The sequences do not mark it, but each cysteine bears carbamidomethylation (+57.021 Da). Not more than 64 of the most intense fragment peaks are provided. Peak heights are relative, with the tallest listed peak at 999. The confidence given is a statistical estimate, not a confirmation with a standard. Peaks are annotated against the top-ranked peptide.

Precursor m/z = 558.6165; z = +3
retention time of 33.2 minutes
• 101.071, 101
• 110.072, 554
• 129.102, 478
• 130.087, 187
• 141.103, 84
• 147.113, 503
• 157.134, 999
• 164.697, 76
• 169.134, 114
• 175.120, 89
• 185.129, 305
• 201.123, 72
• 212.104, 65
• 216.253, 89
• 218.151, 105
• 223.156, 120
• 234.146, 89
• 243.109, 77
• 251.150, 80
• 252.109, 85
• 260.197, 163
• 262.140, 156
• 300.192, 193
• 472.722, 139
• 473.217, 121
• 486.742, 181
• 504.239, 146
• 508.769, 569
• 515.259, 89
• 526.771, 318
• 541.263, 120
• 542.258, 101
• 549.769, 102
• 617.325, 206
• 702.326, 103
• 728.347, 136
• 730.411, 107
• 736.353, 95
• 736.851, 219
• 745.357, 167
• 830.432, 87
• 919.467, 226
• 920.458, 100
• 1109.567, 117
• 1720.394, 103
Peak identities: 101.071 [immonium Q], 110.072 [immonium H], 129.102 [y(1)-H2O], 130.087 [y(1)-NH3], 147.113 [y(1)], 157.134 [a(2)], 185.129 [b(2)], 243.109 [int(NQ)], 252.109 [int(NH)], 262.140 [y(2)], 472.722 [b(8)(2+)], 504.239 [y(4)], 617.325 [y(5)], 702.326 [b(6)], 730.411 [y(6)], 736.353 [y(12)-H2O(2+)], 736.851 [y(12)-NH3(2+)], 745.357 [y(12)(2+)], 1109.567 [y(9)]
Candidates, best first:
1. AIENHHNQLLNQDK: 0.99
Formula: C70H112N24O24; Mass error: -0.3 ppm; Backbone bonds with an ion: 8 of 13; Order taken from the database: A1-I2, E3-H5, N7-Q8, N11-Q12

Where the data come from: Protein digestion was performed with trypsin. Fragmentation by HCD.